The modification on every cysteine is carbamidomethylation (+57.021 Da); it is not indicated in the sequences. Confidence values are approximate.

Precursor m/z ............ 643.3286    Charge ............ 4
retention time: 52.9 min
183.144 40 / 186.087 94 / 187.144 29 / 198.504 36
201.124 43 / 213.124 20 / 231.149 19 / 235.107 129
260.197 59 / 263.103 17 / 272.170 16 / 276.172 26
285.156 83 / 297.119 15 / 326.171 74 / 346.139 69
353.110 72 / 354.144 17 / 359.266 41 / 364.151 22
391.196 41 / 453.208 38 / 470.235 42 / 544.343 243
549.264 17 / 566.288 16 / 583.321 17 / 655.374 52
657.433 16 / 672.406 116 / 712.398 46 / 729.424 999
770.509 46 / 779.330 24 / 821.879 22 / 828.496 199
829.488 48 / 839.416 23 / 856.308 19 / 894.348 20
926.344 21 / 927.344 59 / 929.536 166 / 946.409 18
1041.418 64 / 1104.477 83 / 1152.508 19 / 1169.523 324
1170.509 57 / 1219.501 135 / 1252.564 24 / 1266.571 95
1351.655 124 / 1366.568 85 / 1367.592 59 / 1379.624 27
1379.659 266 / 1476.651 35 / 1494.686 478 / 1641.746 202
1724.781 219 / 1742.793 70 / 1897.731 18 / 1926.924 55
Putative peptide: KFDASYDRGEPLN(+0.98)FTVGQGQVIK
Confidence in the match: secure, 98%
PTMs: deamidation on N13 | Molecular formula: C115H176N30O37 | Intensity explained: 77% | Cleavages seen: 14 of 22 | Protein's organism: Sordaria macrospora | Order taken from the database: K1-F2, A4-S5, Y6-E10, G19-Q20, I22-K23
Ions assigned: 186.09 is int. GQ, 201.12 is int. TV, 235.11 is int. FD-CO, 260.20 is y2, 263.10 is int. FD, 276.17 is b2, 285.16 is int. VGQ, 326.17 is int. PLN(+0.98), 346.14 is int. N(+0.98)FT-H2O, 359.27 is y3, 364.15 is int. N(+0.98)FT, 391.20 is b3, 544.34 is y5, 549.26 is b5, 655.37 is y6-NH3, 672.41 is y6, 712.40 is y7-NH3, 729.42 is y7, 828.50 is y8, 929.54 is y9, 1152.51 is b10-NH3, 1169.52 is b10, 1266.57 is b11, 1351.66 is a12, 1379.66 is b12, 1476.65 is b13-H2O, 1494.69 is b13, 1641.75 is b14, 1724.78 is b15-H2O, 1742.79 is b15

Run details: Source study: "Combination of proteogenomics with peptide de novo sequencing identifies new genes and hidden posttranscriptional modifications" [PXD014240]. Organism: Sordaria macrospora. Conditions of this sample: strain: R19027 (wild type); genotype: wild type; genome: PRJNA391581; material: mycelium; time: 7 days; medium: BMM liquid medium; method: trypsin digestion, pH 8. Digested with trypsin.